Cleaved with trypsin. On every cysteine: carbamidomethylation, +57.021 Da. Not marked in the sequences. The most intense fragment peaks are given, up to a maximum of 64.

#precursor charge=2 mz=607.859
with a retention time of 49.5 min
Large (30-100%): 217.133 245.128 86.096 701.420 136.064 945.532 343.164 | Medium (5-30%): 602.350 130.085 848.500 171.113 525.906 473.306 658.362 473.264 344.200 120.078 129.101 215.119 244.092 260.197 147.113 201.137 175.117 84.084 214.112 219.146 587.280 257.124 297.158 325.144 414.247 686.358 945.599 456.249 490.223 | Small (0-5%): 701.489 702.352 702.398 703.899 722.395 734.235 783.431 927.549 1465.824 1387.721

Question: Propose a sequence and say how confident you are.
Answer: IGVPFVEGGVIK - 99%

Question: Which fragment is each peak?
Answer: 147.113 [y1], 260.197 [y2], 473.306 [y5], 602.350 [y6], 701.420 [y7], 848.500 [y8], 945.532 [y9], 473.264 [y9(2+)], 171.113 [b2], 129.101 [y1-H2O], 130.085 [y1-NH3], 927.549 [y9-H2O], 244.092 [internal-EGG], 343.164 [internal-VEGG], 344.200 [internal-VPF], 587.280 [internal-PFVEGG], 84.084 [Imm-K-NH3], 86.096 [Imm-L/I], 120.078 [Imm-F]